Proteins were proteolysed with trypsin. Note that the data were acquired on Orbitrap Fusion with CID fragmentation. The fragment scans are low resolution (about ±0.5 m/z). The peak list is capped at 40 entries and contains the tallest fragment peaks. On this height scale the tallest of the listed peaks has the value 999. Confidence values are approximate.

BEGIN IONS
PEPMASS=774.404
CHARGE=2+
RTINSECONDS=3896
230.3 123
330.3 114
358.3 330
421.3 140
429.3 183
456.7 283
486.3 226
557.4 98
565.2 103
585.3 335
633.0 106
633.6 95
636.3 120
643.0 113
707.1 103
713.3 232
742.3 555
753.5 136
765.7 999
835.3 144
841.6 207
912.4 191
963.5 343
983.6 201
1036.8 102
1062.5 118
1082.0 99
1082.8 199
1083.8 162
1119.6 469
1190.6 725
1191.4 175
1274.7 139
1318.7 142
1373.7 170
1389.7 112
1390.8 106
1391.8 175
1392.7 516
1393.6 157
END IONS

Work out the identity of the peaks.
y4 (565.2), y5 +A (636.3), y7 +QA (835.3), y8 +Q (963.5), y9 +V (1062.5), y10 +G (1119.6), y11 +A (1190.6), b1 +(+229.16)-Q (358.3), b2 +A (429.3), b3 +G (486.3), b4 +V (585.3), b5 +Q (713.3), b6 +Q (841.6), b7 +A (912.4), b8 +A (983.6), b10 +C(+57.02)M (1274.7), b11 +V (1373.7), a1 (330.3), a4 (557.4), p-H2O(2+) (765.7)

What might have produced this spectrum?
1. (+229.16)-QAGVQQAAC(+57.02)MVR 0.99

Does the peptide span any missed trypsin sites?
None present.

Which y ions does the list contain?
y4, y5, y7, y8, y9, y10 and y11.

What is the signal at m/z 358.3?
The peak at m/z 358.3 belongs to b1, i.e. the first residue (Q), charge 1+.

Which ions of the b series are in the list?
b1, b2, b3, b4, b5, b6, b7, b8, b10 and b11.